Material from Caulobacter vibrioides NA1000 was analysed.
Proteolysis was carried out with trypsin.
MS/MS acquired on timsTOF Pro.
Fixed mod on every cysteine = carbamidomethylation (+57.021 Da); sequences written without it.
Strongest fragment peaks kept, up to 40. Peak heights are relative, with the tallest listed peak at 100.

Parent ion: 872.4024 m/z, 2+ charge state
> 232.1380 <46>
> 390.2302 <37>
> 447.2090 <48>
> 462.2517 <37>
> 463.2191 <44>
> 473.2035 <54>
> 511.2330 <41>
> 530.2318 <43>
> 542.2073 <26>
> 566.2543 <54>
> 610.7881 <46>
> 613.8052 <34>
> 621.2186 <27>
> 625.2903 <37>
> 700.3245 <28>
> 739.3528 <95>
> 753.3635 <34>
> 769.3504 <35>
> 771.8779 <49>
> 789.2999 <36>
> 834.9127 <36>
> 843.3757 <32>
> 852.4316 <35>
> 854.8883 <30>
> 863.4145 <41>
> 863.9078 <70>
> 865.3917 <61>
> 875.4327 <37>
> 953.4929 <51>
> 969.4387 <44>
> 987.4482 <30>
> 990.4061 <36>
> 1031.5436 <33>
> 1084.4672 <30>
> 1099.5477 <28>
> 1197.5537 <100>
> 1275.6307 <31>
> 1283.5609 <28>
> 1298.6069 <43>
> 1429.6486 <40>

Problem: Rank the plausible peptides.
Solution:
- SNLMTDETLNYMVGR (confidence 0.99)

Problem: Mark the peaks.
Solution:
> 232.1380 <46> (y2+)
> 390.2302 <37> (?)
> 447.2090 <48> (?)
> 462.2517 <37> (y4+)
> 463.2191 <44> (?)
> 473.2035 <54> (?)
> 511.2330 <41> (?)
> 530.2318 <43> (b5-NH3+)
> 542.2073 <26> (?)
> 566.2543 <54> (?)
> 610.7881 <46> (?)
> 613.8052 <34> (?)
> 621.2186 <27> (?)
> 625.2903 <37> (?)
> 700.3245 <28> (?)
> 739.3528 <95> (y6+)
> 753.3635 <34> (?)
> 769.3504 <35> (?)
> 771.8779 <49> (y13++)
> 789.2999 <36> (?)
> 834.9127 <36> (?)
> 843.3757 <32> (?)
> 852.4316 <35> (y7+)
> 854.8883 <30> (?)
> 863.4145 <41> (parent-H2O++)
> 863.9078 <70> (parent-NH3++)
> 865.3917 <61> (?)
> 875.4327 <37> (?)
> 953.4929 <51> (y8+)
> 969.4387 <44> (?)
> 987.4482 <30> (b9-H2O+)
> 990.4061 <36> (?)
> 1031.5436 <33> (?)
> 1084.4672 <30> (?)
> 1099.5477 <28> (?)
> 1197.5537 <100> (y10+)
> 1275.6307 <31> (?)
> 1283.5609 <28> (?)
> 1298.6069 <43> (y11+)
> 1429.6486 <40> (y12+)

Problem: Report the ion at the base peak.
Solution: The ion y10+ gives the peak at m/z 1197.5537; it corresponds to the last 10 residues (DETLNYMVGR), charge 1+.

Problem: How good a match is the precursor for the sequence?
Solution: -3.7 ppm, based on a calculated m/z of 872.4057.

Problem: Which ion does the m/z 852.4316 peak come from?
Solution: The peak at m/z 852.4316 is the ion y7+, which here means the last 7 residues (LNYMVGR), charge 1+.

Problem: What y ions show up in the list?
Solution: y2, y4, y6, y7, y8, y10, y11, y12 and y13.